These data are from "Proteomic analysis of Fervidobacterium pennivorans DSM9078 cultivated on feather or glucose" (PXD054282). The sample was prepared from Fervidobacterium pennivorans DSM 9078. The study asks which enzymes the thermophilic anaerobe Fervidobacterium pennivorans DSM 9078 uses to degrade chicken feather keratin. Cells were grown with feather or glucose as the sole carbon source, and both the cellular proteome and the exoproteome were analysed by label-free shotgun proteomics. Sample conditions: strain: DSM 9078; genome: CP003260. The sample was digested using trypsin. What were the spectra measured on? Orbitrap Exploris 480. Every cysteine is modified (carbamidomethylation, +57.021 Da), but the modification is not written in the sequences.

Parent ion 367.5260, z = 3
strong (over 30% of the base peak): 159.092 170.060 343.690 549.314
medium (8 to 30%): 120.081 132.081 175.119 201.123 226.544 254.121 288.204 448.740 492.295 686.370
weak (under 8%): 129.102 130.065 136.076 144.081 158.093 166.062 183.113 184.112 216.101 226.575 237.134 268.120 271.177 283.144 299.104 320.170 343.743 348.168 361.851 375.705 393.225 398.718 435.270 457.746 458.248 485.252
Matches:
1) WEVHGGFLR (0.99)
Mods: none
Theoretical neutral mass: 1099.5563 Da
Precursor error: -0.1 ppm
Explained intensity: 53%
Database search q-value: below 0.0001
Species: Fervidobacterium pennivorans
Assigned peaks:
mz,ion
120.081,Imm-F
158.093,y1-17
159.092,Imm-W
175.119,y1
237.134,int VH
271.177,y2-17
288.204,y2
343.690,y6^2+
361.851,prec-17^3+
393.225,y7^2+
435.270,y3
448.740,y8-18^2+
457.746,y8^2+
458.248,y8^2+ isotope
492.295,y4
549.314,y5
686.370,y6